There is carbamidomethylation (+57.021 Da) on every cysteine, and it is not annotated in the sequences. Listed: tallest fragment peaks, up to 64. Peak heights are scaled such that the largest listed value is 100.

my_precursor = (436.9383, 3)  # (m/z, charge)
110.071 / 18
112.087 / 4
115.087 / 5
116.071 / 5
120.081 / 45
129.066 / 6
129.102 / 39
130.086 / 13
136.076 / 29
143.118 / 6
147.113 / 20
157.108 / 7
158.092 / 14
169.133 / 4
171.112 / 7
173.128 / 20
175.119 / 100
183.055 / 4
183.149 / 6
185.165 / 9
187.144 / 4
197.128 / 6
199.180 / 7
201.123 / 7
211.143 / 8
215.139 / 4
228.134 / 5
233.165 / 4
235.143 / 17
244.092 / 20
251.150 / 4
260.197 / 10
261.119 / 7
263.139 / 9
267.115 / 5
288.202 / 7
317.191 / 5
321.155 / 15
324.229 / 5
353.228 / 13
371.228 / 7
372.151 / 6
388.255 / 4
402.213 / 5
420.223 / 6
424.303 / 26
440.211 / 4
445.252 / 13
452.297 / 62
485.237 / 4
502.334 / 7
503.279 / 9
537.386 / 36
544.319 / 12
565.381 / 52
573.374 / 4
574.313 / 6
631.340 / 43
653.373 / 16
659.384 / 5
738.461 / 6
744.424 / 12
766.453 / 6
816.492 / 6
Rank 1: RPVVILGADQLK (confident, 99%)
Modified residues: none; Monoisotopic mass: 1307.7925 Da; Bond coverage: 9 of 11; Precursor neutral mass: 1307.793 Da; Residues whose order the peaks leave open: R1-V3
Peak assignments: 112.09 = R-NH3 immonium, 129.10 = y1-H2O, 130.09 = y1-NH3, 147.11 = y1, 244.09 = int. GAD, 260.20 = y2, 353.23 = b3, 371.23 = y3-NH3, 372.15 = int. GADQ, 388.26 = y3, 424.30 = a4, 452.30 = b4, 503.28 = y4, 537.39 = a5, 565.38 = b5, 574.31 = y5, 631.34 = y6, 744.42 = y7

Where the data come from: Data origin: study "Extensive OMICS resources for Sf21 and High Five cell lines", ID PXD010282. The study's record names Spodoptera frugiperda and Trichoplusia ni. Experimental condition: strain: Sf21; material: cells; extract: tryptic peptides, high pH reversed-phase prefractionated; method: MaxQuant Andromeda peak list, HCD FTMS. Proteins were cut into peptides with trypsin. The software merged each recognised isotope cluster into one peak at charge 1.